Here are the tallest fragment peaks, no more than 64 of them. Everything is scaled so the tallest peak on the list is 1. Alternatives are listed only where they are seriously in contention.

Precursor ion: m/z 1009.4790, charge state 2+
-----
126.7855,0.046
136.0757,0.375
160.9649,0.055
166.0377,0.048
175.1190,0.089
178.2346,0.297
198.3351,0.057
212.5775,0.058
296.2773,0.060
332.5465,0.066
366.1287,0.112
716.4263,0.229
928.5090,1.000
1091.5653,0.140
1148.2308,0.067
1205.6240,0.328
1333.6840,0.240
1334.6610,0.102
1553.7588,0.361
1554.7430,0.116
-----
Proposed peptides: {"SDYVGYQNYPDSVELLR": "99%"}
Molecular formula: C90H132N22O31 | Share of listed intensity explained: 75% | Bonds covered: 8 of 16 | Protein: Uncharacterized protein LOC113502713 (LOC113502713, A0A7E5WJ53) | Residues: 195-211 | Protein's organism: Trichoplusia ni | Precursor neutral mass: 2016.943 Da | Residues whose order the peaks leave open: S1-Y3, G5-Y6, P10-D11, S12-L16
Ion assignments: 175.1190 y1; 716.4263 y6; 928.5090 y8; 1091.5653 y9; 1205.6240 y10; 1333.6840 y11; 1553.7588 y13; 366.1287 b3; 136.0757 immonium Y

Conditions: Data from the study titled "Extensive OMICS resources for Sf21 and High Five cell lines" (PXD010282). The study covers Spodoptera frugiperda and Trichoplusia ni. Conditions of this sample: strain: High Five; material: cells; extract: tryptic peptides, high pH reversed-phase prefractionated; method: MaxQuant Andromeda peak list, HCD FTMS. Digestion protease: trypsin. Fragments with a clear isotope pattern were recalculated as singly charged ions.